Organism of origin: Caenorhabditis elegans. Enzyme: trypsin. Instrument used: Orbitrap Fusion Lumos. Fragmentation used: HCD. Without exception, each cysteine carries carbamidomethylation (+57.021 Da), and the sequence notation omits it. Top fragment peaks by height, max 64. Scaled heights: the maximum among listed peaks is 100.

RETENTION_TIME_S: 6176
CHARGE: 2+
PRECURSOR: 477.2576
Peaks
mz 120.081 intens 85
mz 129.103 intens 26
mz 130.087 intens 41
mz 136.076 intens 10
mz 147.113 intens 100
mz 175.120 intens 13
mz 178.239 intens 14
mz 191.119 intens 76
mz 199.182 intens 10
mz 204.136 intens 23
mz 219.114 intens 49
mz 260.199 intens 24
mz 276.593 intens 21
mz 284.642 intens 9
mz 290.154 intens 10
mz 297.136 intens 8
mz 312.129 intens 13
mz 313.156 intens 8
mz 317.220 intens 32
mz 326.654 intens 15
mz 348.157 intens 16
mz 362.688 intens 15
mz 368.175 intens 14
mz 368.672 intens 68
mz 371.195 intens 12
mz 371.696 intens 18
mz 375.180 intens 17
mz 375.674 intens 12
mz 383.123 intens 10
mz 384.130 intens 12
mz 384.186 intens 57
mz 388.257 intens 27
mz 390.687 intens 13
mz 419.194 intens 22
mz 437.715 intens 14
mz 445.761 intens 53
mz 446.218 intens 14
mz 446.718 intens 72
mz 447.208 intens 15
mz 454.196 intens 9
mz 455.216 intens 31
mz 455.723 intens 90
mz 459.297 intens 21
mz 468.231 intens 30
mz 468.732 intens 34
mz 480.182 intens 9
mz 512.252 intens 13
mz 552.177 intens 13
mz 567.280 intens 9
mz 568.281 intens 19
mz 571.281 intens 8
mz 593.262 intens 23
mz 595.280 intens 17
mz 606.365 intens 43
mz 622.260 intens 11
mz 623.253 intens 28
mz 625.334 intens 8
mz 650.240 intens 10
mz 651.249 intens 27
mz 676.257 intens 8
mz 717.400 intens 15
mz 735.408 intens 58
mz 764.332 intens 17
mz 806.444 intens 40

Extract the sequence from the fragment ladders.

For the precursor at m/z 477.2576 in charge state 2+, the neutral mass is 952.501 Da.

y ladder, starting at 19.018 for water plus a proton, read from the C-terminus:
y1 147.113: +128.095 = K
y2 204.136: +57.023 = G
y3 317.220: +113.084 = L/I
y4 388.257: +71.037 = A
y5 459.297: +71.040 = A
y6 606.365: +147.068 = F
y7 735.408: +129.043 = E
y8 806.444: +71.036 = A
Between the last y ion and the whole peptide (MH+): 147.06 = F

The b series is read from the N-terminus and starts from a proton (1.007):
b2 219.114: +218.107 = a gap (could be A + F, in either order)
b3 348.157: +129.043 = E

This spectrum was matched to FAEFAALGK, which has a computed mass of 952.502 Da. The steps do not tell L from I, so the letters chosen there are not shown by the ladders.

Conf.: very strong, 99%
Peak annotations: 120.081 [immonium F], 129.103 [y1-H2O+], 130.087 [y1-NH3+], 147.113 [y1+], 191.119 [a2+], 204.136 [y2+], 219.114 [b2+], 290.154 [int(FAA)], 317.220 [y3+], 348.157 [b3+], 388.257 [y4+], 419.194 [int(AEFA)], 459.297 [y5+], 606.365 [y6+], 717.400 [y7-H2O+], 735.408 [y7+], 806.444 [y8+]